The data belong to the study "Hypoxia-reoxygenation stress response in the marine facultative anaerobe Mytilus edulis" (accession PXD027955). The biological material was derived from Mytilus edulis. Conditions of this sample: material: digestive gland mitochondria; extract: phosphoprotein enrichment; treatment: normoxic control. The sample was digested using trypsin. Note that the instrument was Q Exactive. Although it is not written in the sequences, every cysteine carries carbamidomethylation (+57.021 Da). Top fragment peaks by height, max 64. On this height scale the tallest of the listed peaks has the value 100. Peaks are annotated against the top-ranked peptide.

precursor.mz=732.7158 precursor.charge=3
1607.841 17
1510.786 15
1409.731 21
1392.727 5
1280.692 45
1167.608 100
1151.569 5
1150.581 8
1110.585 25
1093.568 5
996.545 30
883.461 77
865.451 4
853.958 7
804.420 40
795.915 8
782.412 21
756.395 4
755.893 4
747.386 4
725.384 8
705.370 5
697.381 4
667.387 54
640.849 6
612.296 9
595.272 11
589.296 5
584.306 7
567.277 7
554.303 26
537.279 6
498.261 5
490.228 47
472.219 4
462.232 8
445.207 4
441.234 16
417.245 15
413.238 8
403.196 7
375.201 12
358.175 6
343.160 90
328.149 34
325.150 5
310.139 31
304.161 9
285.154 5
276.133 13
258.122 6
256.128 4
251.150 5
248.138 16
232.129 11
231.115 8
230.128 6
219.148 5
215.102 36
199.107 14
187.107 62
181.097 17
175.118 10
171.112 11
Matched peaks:
y1+ +R	175.118
y2+ +E	304.161
y3+ +L	417.245
y4+ +H	554.303
y5+ +L	667.387
y6+ +D	782.412
y7+ +T	883.461
y8+ +I	996.545
y9+ +N	1110.585
y10+ +G	1167.608
y10++	584.306
y11+ +L	1280.692
y11++	640.849
y12+ +E	1409.731
y12++	705.370
y13+ +T	1510.786
y13++	755.893
y14+ +P	1607.841
y14++	804.420
y15++ +V	853.958
b2+ +DV	215.102
b3+ +Q	343.160
b4+ +F	490.228
b5+ +V	589.296
y4-NH3+	537.279
y7-H2O+	865.451
y9-NH3+	1093.568
y10-NH3+	1150.581
y13-NH3++	747.386
b3-H2O+	325.150
b4-H2O+	472.219
a2+	187.107
a4+	462.232
internal LG	171.112
internal PT-H2O	181.097
internal PT	199.107
internal QF-CO	248.138
internal LH	251.150
internal QF	276.133
internal LGN	285.154
internal PTE-H2O	310.139
internal PTE	328.149
internal VQF	375.201
internal PTEL	441.234
internal PTELGN	612.296
y13++ isotope	756.395
Hits:
1) DVQFVPTELGNITDLHLER, near certain
PTMs: none; Precursor mass error: +1.5 ppm; Share of listed intensity explained: 89%; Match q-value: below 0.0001; Protein match: Transmembrane protein 143 (MEDL_32206, A0A8S3SL11); Organism: Mytilus edulis; Order not fixed by the main ion series: D1-V2